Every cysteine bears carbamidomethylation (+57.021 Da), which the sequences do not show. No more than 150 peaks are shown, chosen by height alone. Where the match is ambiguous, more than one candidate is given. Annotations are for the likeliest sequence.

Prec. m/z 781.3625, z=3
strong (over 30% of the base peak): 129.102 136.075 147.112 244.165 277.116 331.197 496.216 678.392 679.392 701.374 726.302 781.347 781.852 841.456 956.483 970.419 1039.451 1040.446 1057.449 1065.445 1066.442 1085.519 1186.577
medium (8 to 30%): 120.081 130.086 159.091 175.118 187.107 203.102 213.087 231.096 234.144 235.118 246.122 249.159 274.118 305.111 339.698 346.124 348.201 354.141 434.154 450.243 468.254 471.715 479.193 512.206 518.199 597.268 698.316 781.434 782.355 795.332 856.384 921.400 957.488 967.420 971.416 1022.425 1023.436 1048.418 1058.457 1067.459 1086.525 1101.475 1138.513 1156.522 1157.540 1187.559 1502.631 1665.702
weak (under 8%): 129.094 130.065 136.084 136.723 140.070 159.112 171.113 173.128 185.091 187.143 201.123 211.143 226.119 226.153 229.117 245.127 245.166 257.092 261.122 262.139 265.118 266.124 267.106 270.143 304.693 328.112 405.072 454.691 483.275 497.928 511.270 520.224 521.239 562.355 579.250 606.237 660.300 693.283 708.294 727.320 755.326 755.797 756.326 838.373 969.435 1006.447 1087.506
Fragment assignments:
147.112 y1
234.144 y2
331.197 y3
468.254 y4
678.392 y6
339.698 y6(2+)
841.456 y7
956.483 y8
1085.519 y9
1186.577 y10
597.268 b6
726.302 b7
970.419 b9
1057.449 b10
1156.522 b11
1006.447 b18(2+)
129.102 y1-H2O
130.086 y1-NH3
450.243 y4-H2O
226.119 y4-NH3(2+)
579.250 b6-H2O
708.294 b7-H2O
1039.451 b10-H2O
520.224 b10-H2O(2+)
1138.513 b11-H2O
187.107 a2
173.128 int VT-CO
185.091 int PS
201.123 int VT
203.102 int TE-CO
211.143 int PL
213.087 int TE-H2O
231.096 int TE
235.118 int HP
245.127 int PF
261.122 int YP
267.106 int HE
328.112 int TED-H2O
346.124 int TED
348.201 int PLH
354.141 int SHE
120.081 immonium F
136.075 immonium Y
679.392 y6 isotope
957.488 y8 isotope
971.416 b9 isotope
1040.446 b10-H2O isotope
1058.457 b10 isotope
1086.525 y9 isotope
Putative peptide: VDGTSHEPFSVTEDYPLHPSK
Assignment confidence: 0.90
Molecular formula: C104H152N26O36; Calculated monoisotopic mass: 2341.0863 Da; Precursor error: -8.8 ppm; Share of listed intensity explained: 55%; Organism: Homo sapiens

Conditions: The sample was sourced from Homo sapiens. Fragment ions were generated by HCD.